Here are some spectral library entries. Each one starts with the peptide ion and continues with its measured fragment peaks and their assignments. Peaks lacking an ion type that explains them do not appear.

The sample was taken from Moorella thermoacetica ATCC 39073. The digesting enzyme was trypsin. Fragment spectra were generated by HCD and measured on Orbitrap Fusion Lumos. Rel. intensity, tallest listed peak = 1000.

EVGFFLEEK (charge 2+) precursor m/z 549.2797
[120.081,1000] (F immonium) / [129.102,283] (y1-H2O) / [130.087,125] (y1-NH3) / [147.113,252] (y1) / [157.098,46] (int(VG)) / [177.102,396] (int(GF-CO)) /
[201.124,943] (a2) / [205.098,94] (int(GF)) / [211.108,235] (b2-H2O) / [215.140,52] (int(LE-CO)) / [229.117,109] (b2) / [233.166,152] (int(FL-CO)) /
[243.136,64] (int(LE)) / [258.145,204] (a3) / [261.161,127] (int(FL)) / [268.129,62] (b3-H2O) / [276.154,253] (y2) / [352.166,240] (int(GFF)) /
[405.199,284] (y3) / [415.197,171] (b4-H2O) / [465.253,60] (int(GFFL)) / [518.283,462] (y4) / [562.268,50] (b5-H2O) / [665.352,934] (y5) /
[812.424,83] (y6) / [869.441,747] (y7)
Confidence: almost certain

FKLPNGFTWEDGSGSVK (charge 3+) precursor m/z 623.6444
[120.081,685] (F immonium) / [129.103,186] (y1-H2O) / [130.086,25] (y1-NH3) / [147.113,48] (y1) / [159.092,245] (W immonium) / [246.181,35] (y2) /
[276.171,89] (b2) / [288.134,1000] (int(GFT-H2O)) / [306.145,226] (int(GFT)) / [333.214,25] (y3) / [371.242,31] (b3-H2O) / [389.259,92] (b3) /
[390.234,52] (y4) / [417.176,37] (int(TWE)) / [474.207,89] (y9-NH3^2+) / [477.264,40] (y5) / [534.290,216] (y6) / [631.306,42] (y7-H2O) /
[649.316,420] (y7) / [732.324,71] (y14-NH3^2+) / [760.349,123] (y8-H2O) / [778.359,448] (y8) / [888.457,55] (b8-NH3) / [905.490,25] (b8) /
[964.440,237] (y9) / [1065.488,83] (y10)
Confidence: almost certain

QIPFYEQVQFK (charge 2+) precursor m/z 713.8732
[120.081,65] (F immonium) / [129.103,78] (y1-H2O) / [130.087,55] (y1-NH3) / [136.076,87] (Y immonium) / [147.113,103] (y1) / [214.155,991] (a2) /
[217.134,365] (int(PF-CO)) / [224.140,141] (b2-H2O) / [225.123,41] (b2-NH3) / [228.134,45] (int(QV)) / [242.150,165] (b2) / [245.129,224] (int(PF)) /
[293.114,39] (int(YE)) / [294.182,114] (y2) / [322.177,37] (b3-NH3) / [404.229,72] (y3-H2O) / [405.214,84] (y3-NH3) / [408.191,88] (int(PFY)) /
[421.173,64] (int(YEQ)) / [422.242,107] (y3) / [520.244,45] (int(YEQV)) / [521.310,125] (y4) / [537.234,107] (int(PFYE)) / [568.241,35] (int(FYEQ)) /
[593.302,287] (y9^2+) / [632.338,52] (y5-NH3) / [649.372,125] (y5) / [665.294,226] (int(PFYEQ)) / [760.397,32] (y6-H2O) / [764.364,182] (int(PFYEQV)) /
[778.412,216] (y6) / [941.474,514] (y7) / [1088.542,277] (y8) / [1168.566,41] (y9-NH3) / [1185.595,1000] (y9)
Confidence: almost certain

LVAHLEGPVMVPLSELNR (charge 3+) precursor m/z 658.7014
[110.072,85] (H immonium) / [175.120,234] (y1) / [185.167,46] (a2) / [298.178,34] (int(PLS)) / [409.235,48] (b8^2+) / [414.733,145] (y7^2+) /
[421.260,48] (b4) / [531.287,33] (y4) / [534.344,78] (b5) / [618.322,276] (y5) / [663.388,83] (b6) / [720.407,119] (b7) /
[731.409,107] (y6) / [811.432,51] (y7-NH3) / [828.458,1000] (y7) / [888.531,47] (a9) / [900.498,33] (b17^2+) / [916.529,424] (b9) /
[927.529,54] (y8) / [1019.580,52] (a10) / [1047.567,272] (b10) / [1058.575,33] (y9) / [1146.650,61] (b11)
Confidence: almost certain

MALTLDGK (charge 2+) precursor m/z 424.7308
[129.103,556] (y1-H2O) / [130.086,303] (y1-NH3) / [147.113,675] (y1) / [175.091,768] (a2) / [186.124,103] (y2-H2O) / [203.085,416] (b2) /
[204.135,557] (y2) / [268.166,106] (int(ALT-H2O)) / [286.177,89] (int(ALT)) / [301.151,119] (y3-H2O) / [319.162,1000] (y3) / [414.233,110] (y4-H2O) /
[432.245,355] (y4) / [515.286,133] (y5-H2O) / [533.294,505] (y5) / [628.369,144] (y6-H2O) / [646.378,523] (y6) / [699.400,115] (y7-H2O) /
[717.414,484] (y7)
Confidence: almost certain